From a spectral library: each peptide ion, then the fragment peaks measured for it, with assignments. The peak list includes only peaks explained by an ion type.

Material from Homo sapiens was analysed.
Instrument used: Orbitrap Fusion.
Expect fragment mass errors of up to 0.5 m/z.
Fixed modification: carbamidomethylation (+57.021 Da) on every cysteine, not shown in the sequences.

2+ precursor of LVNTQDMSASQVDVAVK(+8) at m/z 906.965
155.0 (24%) (y1)
185.1 (82%) (a2)
213.2 (57%) (b2)
325.2 (61%) (y3)
327.2 (29%) (b3)
424.3 (34%) (y4)
539.3 (32%) (y5)
638.4 (20%) (y6)
853.4 (47%) (y8)
889.4 (23%) (b8)
897.7 (20%) (parent-H2O^2)
924.5 (32%) (y9)
925.4 (20%) (y9 isotope)
1011.5 (54%) (y10)
1142.5 (38%) (y11)
1257.6 (70%) (y12)
1258.6 (28%) (y12 isotope)
1385.7 (25%) (y13)
1470.6 (100%) (b14-H2O)
1471.6 (83%) (b14-H2O isotope)
Confidence: 99%

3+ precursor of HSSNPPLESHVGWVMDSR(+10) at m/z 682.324
185.1 (27%) (y1)
197.1 (27%) (a2)
225.1 (50%) (b2)
272.1 (100%) (y2)
426.1 (23%) (b4)
543.8 (18%) (b10^2)
810.6 (65%) (y14^2)
858.6 (16%) (y15-H2O^2)
860.4 (91%) (y7)
861.3 (48%) (y7 isotope)
931.4 (25%) (b9-H2O or b17^2)
949.3 (26%) (b9)
950.4 (17%) (b9 isotope)
959.4 (51%) (y8)
960.4 (27%) (y8 isotope)
Confidence: 99%

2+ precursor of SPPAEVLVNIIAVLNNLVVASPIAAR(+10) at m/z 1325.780
185.1 (62%) (y1)
482.2 (47%) (b5)
537.3 (47%) (y5)
581.2 (65%) (b6)
607.3 (47%) (y6-NH3)
624.3 (48%) (y6)
676.3 (37%) (b7-H2O)
694.4 (59%) (b7)
695.3 (87%) (y7)
696.3 (49%) (y7 isotope)
793.5 (60%) (b8)
794.4 (100%) (y8)
795.4 (52%) (y8 isotope)
893.6 (36%) (y9)
1020.5 (63%) (b10)
1021.5 (43%) (b10 isotope)
1234.7 (64%) (y12)
1347.8 (98%) (y13)
1348.7 (97%) (y13 isotope)
1446.8 (46%) (y14)
1517.8 (89%) (y15)
1630.9 (79%) (y16)
1858.0 (43%) (y18)
Confidence: 99%

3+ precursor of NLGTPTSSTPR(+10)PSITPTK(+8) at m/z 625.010
155.1 (40%) (y1)
200.2 (99%) (a2)
211.1 (14%) (b2-NH3)
228.1 (55%) (b2)
256.1 (21%) (y2)
285.1 (17%) (b3)
353.2 (52%) (y3)
645.6 (15%) (y12^2)
695.7 (16%) (y13^2)
744.6 (100%) (y14^2)
814.6 (20%) (y16-H2O^2)
823.5 (31%) (y16^2)
1014.6 (14%) (y9)
1289.7 (14%) (y12)
Confidence: 99%